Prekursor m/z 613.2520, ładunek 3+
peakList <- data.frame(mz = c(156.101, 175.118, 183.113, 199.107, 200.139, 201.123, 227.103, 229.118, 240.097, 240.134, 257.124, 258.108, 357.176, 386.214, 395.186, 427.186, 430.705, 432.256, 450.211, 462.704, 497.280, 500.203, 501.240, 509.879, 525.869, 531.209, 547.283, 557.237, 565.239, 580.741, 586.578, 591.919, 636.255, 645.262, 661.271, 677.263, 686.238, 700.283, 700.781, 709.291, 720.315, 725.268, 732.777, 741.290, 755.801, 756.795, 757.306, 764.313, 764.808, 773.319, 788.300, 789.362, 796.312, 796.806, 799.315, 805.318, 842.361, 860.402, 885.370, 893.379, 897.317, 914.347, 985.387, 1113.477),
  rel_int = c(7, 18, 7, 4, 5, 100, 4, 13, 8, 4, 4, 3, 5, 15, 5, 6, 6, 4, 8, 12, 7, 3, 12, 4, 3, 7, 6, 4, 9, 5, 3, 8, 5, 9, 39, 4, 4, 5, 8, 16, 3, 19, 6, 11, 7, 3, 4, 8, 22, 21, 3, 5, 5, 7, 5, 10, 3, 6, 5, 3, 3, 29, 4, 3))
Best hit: DIQQEYDAKC[Carbamidomethyl]DQM[Oxidation]R + a sodium ion in place of a proton (+21.982 Da) (site open) - 0.90
Measured neutral mass: 1836.734 Da
Peaks accounted for:
* 175.118 = y1
* 450.211 = y3
* 565.239 = y4
* 725.268 = y5
* 427.186 = y6^2
* 462.704 = y7^2
* 677.263 = y10^2
* 741.290 = y11^2
* 805.318 = y12^2
* 229.118 = b2
* 357.176 = b3
* 636.255 = b5
* 799.315 = b6
* 914.347 = b7
* 985.387 = b8
* 1113.477 = b9
* 557.237 = b9^2
* 386.214 = y3-CH4SO
* 501.240 = y4-CH4SO
* 661.271 = y5-CH4SO
* 789.362 = y6-CH4SO
* 395.186 = y6-CH4SO^2
* 860.402 = y7-CH4SO
* 430.705 = y7-CH4SO^2
* 645.262 = y10-CH4SO^2
* 709.291 = y11-CH4SO^2
* 732.777 = y11-NH3^2
* 773.319 = y12-CH4SO^2
* 796.312 = y12-H2O^2
* 796.806 = y12-NH3^2
* 897.317 = b7-NH3
* 201.123 = a2
* 591.919 = prec-CH4SO^3
* 200.139 = internal AK
* 257.124 = internal QQ

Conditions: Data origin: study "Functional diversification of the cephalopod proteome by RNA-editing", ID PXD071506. The study covers Homo sapiens and Doryteuthis pealeii. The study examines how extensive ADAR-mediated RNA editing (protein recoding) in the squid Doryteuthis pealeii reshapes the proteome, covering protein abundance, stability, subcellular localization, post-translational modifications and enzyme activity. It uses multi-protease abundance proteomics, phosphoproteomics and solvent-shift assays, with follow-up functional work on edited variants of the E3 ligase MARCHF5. Proteolysis was carried out with trypsin. Instrument used: Orbitrap Exploris 480. Fragmentation used: HCD.